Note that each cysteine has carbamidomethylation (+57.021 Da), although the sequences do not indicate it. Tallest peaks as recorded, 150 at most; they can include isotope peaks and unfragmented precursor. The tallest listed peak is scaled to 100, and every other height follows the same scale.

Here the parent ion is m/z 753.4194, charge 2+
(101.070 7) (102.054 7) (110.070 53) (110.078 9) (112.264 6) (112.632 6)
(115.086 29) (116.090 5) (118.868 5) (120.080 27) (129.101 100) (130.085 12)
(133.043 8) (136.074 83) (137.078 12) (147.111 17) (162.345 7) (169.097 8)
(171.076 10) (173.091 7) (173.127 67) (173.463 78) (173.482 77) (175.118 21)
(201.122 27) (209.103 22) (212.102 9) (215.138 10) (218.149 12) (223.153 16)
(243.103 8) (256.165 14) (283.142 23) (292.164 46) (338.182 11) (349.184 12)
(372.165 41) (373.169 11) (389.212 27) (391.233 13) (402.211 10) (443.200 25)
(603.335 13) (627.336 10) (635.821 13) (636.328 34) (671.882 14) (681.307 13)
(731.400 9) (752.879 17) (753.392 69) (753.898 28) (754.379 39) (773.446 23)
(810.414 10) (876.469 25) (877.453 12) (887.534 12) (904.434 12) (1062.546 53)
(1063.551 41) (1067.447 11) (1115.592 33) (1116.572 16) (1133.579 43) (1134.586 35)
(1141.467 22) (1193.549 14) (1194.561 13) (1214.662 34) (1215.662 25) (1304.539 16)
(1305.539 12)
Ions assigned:
y1 +K	147.111
y3 +NQ	389.212
y5 +TL	603.335
y7 +GL	773.446
y10 +NDL	1115.592
y11 +V	1214.662
y12^2 +K	671.882
b2 +YK	292.164
b3 +V	391.233
y1-H2O	129.101
y1-NH3	130.085
immonium Q	101.070
immonium Y	136.074
immonium Y iso1	137.078
y11 iso1	1215.662
Putative IDs:
1) YKVNDLGLTLNQK, 0.99
Modified residues: none
Molecular formula: C67H112N18O21
Monoisotopic mass: 1504.8249 Da
Precursor error: -0.5 ppm
Explained intensity: 27%
Bonds covered: 7 of 12
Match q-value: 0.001
Precursor neutral mass: 1504.824 Da
Residues whose order the peaks leave open: N4-L6, G7-L8, T9-L10, N11-Q12
Likely also present: AYHAWSETSILAR [z=2] - y1 175.118, b3 372.165, b4 443.200, y8 876.469, y9 1062.546, y10 1133.579

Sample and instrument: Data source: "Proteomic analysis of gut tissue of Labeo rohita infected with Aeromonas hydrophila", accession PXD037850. Sample origin: Labeo rohita. Conditions of this sample: material: intestine tissue; treatment: vehicle (PBS injection); time: 48 hours post infection. The proteins had been digested by trypsin. Tandem mass spectra were obtained on Orbitrap Fusion by means of HCD fragmentation.